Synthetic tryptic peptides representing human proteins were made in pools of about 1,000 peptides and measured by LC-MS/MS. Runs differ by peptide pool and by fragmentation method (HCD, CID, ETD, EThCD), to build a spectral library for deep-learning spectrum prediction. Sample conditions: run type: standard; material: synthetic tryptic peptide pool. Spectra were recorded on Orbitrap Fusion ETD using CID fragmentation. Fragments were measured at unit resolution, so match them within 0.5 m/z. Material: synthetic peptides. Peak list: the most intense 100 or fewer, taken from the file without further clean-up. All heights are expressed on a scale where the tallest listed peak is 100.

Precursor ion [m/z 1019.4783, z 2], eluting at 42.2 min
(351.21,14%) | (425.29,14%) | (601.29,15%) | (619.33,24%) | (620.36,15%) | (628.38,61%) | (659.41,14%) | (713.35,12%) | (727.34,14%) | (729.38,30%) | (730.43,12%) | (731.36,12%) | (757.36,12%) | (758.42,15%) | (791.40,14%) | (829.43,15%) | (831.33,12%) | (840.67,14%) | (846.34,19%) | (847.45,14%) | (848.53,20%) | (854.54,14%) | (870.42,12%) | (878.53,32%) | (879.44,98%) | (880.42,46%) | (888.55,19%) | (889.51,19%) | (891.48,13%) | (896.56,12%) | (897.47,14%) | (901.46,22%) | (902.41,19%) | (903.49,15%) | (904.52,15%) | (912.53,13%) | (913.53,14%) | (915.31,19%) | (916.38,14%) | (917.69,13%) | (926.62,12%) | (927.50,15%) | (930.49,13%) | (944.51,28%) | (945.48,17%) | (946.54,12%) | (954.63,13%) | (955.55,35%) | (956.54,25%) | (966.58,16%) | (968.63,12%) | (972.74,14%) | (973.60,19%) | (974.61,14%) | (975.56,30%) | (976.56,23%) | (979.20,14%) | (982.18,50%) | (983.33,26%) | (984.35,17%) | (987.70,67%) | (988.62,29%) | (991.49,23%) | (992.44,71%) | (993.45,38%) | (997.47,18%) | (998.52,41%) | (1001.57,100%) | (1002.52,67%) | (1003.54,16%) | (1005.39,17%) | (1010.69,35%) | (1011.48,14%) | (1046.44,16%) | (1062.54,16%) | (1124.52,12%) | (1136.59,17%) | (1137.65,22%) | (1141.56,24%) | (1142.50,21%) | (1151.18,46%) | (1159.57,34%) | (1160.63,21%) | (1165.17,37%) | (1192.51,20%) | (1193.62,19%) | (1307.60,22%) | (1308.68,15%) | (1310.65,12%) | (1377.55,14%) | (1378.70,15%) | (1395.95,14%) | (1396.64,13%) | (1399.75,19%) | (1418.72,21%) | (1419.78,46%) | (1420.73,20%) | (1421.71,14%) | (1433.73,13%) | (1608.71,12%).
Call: C(cam)AGSGGQLDSILPHQSPAWG
ID confidence: probable, 90%
Formula: C87H132N26O29S | Theoretical neutral mass: 2036.9374 Da | Explained intensity: 25% | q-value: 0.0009 | Neutral mass: 2036.942 Da | Peptide ends: one end was not made by the enzyme
Labelled peaks: 601.29 -> b7-NH3, 713.35 -> b8-H2O, 829.43 -> b9-NH3, 846.34 -> b9, 879.44 -> y8, 880.42 -> y8 isotope, 915.31 -> b10-H2O, 982.18 -> b19(2+), 992.44 -> y9, 993.45 -> y9 isotope, 1010.69 -> parent-H2O(2+), 1046.44 -> b11, 1141.56 -> b12-H2O, 1159.57 -> b12, 1160.63 -> b12 isotope, 1192.51 -> y11, 1307.60 -> y12, 1308.68 -> y12 isotope, 1608.71 -> b16